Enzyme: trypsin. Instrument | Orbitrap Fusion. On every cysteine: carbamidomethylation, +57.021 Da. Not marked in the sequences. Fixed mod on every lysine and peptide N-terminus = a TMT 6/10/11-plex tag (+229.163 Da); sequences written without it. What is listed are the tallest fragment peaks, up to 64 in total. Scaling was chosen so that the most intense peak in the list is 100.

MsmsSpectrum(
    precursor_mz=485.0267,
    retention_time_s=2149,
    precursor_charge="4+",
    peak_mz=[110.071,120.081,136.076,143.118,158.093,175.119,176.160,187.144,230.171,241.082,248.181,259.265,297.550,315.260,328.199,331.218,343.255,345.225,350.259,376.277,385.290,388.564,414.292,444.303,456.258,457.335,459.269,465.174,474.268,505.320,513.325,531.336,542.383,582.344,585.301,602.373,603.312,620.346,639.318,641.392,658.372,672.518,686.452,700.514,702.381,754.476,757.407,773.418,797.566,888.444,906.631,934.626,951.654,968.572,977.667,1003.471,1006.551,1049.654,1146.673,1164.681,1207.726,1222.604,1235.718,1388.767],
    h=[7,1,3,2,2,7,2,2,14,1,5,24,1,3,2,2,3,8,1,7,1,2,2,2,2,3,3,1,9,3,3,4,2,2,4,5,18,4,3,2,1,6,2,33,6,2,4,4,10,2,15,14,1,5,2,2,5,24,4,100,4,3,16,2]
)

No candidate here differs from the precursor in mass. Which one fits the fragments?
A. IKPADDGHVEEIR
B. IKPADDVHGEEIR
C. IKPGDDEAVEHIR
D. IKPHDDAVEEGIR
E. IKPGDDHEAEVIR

It is D, IKPHDDAVEEGIR.

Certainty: 99%
Fragment matches: {"110.071": "imm H", "158.093": "y(1)-NH3", "175.119": "y(1)", "230.171": "intact tag", "315.260": "a(1)", "328.199": "y(3)-NH3", "343.255": "b(1)", "345.225": "y(3)", "456.258": "y(4)-H2O", "465.174": "PHDD internal", "474.268": "y(4)", "585.301": "y(5)-H2O", "603.312": "y(5)", "672.518": "a(2)", "700.514": "b(2)", "702.381": "y(6)", "773.418": "y(7)", "797.566": "b(3)", "888.444": "y(8)", "906.631": "a(4)", "934.626": "b(4)", "1003.471": "y(9)", "1049.654": "b(5)", "1146.673": "b(6)-H2O", "1164.681": "b(6)", "1207.726": "a(7)", "1235.718": "b(7)"}